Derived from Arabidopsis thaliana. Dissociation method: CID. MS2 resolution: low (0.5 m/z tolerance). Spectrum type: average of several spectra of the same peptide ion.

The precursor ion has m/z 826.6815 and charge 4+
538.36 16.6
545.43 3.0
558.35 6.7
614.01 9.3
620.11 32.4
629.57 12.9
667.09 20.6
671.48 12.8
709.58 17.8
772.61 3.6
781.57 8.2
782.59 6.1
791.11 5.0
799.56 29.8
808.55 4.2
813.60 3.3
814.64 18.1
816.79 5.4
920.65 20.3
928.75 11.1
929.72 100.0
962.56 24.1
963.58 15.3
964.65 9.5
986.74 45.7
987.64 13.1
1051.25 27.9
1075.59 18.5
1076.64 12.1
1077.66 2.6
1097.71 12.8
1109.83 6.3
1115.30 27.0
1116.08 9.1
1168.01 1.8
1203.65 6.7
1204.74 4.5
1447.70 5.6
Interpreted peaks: [(545.43, "y7^2"), (629.57, "y9^2 +PA"), (709.58, "y10^2 +C[Carbamidomethyl]"), (929.72, "y14^2"), (620.11, "y14^3"), (986.74, "y15^2 +N"), (1051.25, "y16^2 +E"), (1115.30, "y17^2 +Q"), (558.35, "b4"), (671.48, "b5 +L"), (799.56, "b6 +Q"), (962.56, "b7 +Y"), (1075.59, "b8 +I"), (538.36, "b8^2"), (1203.65, "b9 +Q"), (667.09, "b10^2 +E"), (772.61, "b12^2 +NP"), (814.64, "y12-H2O^2"), (920.65, "y14-H2O^2"), (781.57, "b6-H2O or y18^3"), (963.58, "b7 13C"), (1076.64, "b8 13C"), (1204.74, "b9 13C")]
Best match: [iTRAQ4plex]-TLQALQYIQENPDEVC[Carbamidomethyl]PAGWK[iTRAQ4plex]PGEK[iTRAQ4plex]
Chance of being right: 0.90
Modified residues: an iTRAQ 4-plex tag on the N-terminus, carbamidomethylation on C16, an iTRAQ 4-plex tag on K21 and an iTRAQ 4-plex tag on K25; Chemical formula: C139[13C]9H231N36[15N]3O44S; Bond coverage: 12 of 24; Protein: 2-Cys peroxiredoxin BAS1, chloroplastic (BAS1, Q96291); Protein positions: 226-250; Stretches of unproven order: T1-A4, D13-V15, P17-A18, G19-K25